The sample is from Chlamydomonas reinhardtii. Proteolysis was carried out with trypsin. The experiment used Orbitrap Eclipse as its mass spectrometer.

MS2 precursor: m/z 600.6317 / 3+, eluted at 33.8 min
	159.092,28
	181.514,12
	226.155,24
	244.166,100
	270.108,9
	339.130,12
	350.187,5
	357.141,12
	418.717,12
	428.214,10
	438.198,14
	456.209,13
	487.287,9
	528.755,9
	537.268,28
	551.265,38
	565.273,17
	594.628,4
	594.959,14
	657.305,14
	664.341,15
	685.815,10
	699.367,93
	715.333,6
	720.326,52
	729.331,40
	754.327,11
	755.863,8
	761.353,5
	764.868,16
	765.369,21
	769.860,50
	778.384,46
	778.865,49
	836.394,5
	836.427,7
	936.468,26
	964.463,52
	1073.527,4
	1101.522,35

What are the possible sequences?
RSASYVNWHPDGSVPK
Match confidence: 99%

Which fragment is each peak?
y2 244.166 | y5 487.287 | y7 699.367 | y7 2+ 350.187 | y8 836.427 | y8 2+ 418.717 | b5 565.273 | b6 664.341 | b7 778.384 | b8 964.463 | b9 1101.522 | b9 2+ 551.265 | b11 2+ 657.305 | b12 2+ 685.815 | b13 2+ 729.331 | b14 2+ 778.865 | y2-H2O 226.155 | b7-NH3 761.353 | b13-H2O 2+ 720.326 | b14-H2O 2+ 769.860 | a8 936.468 | a9 1073.527 | precursor-H2O 3+ 594.628 | precursor-NH3 3+ 594.959 | internal PDG 270.108 | internal PDGS 357.141 | internal PDGSV 456.209 | imm. W 159.092

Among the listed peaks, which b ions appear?
b5, b6, b7, b8, b9, b11, b12, b13 and b14.

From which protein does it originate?
Dynein, 70 kDa intermediate chain, flagellar outer arm (ODA6, P27766), residues 162 to 177; number of other genes with the same peptide: 1.